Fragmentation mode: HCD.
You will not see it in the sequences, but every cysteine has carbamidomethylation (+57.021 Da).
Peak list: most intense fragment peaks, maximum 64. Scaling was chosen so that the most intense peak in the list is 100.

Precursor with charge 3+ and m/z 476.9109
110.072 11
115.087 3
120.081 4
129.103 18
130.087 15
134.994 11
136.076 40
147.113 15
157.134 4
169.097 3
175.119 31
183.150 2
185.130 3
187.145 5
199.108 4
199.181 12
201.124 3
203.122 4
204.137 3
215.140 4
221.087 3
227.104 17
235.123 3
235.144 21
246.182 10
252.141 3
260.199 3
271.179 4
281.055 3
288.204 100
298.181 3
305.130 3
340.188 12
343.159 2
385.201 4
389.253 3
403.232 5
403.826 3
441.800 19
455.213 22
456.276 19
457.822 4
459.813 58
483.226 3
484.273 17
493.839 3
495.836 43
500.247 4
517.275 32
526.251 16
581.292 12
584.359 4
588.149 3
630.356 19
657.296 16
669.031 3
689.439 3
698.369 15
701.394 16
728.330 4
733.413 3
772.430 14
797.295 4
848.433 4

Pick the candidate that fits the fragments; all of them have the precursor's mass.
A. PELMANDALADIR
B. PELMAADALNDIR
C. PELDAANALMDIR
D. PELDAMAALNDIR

Answer: D
b and y ion matches: 5 for A, 9 for B, 7 for C and 13 for D.

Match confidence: near certain
Peak annotations:
internal AL-CO: 157.134
y1: 175.119
internal AL: 185.130
a2: 199.108
b2: 227.104
y2-NH3: 271.179
y2: 288.204
b3: 340.188
internal LND: 343.159
y3: 403.232
b4: 455.213
y4-NH3: 500.247
y4: 517.275
b5: 526.251
y5: 630.356
b6: 657.296
y6: 701.394
b7: 728.330
y7: 772.430